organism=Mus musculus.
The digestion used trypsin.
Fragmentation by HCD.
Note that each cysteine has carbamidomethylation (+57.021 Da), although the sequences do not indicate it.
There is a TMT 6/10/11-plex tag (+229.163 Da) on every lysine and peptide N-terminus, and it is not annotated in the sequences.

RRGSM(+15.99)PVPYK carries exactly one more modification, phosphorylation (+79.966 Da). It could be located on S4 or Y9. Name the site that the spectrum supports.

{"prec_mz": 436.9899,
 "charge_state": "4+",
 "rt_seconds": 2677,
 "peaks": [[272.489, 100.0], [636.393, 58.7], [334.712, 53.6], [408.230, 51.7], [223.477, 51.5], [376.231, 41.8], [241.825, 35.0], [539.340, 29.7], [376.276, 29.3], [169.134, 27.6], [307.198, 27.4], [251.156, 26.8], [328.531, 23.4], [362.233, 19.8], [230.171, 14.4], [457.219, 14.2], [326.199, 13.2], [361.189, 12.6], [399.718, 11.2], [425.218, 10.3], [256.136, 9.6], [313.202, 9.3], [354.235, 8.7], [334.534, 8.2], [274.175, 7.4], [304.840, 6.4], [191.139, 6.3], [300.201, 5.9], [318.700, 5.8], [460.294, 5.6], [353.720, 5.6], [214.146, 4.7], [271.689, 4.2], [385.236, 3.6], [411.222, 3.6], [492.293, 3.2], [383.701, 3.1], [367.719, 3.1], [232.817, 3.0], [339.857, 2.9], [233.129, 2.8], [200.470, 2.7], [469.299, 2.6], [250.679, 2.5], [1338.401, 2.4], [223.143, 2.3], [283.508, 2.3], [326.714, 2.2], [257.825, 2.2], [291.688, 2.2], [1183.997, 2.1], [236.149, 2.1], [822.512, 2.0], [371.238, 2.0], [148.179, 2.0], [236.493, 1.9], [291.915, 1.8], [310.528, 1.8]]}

The site that agrees with b4³⁺ at 256.136, y2 at 539.340 and y3 at 636.393 is S4 and not Y9. It sits on S4: RRGS(+79.97)M(+15.99)PVPYK.

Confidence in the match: 99%
Ions assigned: b3³⁺ at 200.470 | tag ion at 230.171 | b4³⁺ at 256.136 | b2²⁺ at 271.689 | b3-NH3²⁺ at 291.688 | b3²⁺ at 300.201 | y3²⁺ at 318.700 | b4-H3PO4²⁺ at 334.712 | y1 at 376.276 | b4²⁺ at 383.701 | b5-H3PO4²⁺ at 408.230 | b5²⁺ at 457.219 | y2 at 539.340 | y3 at 636.393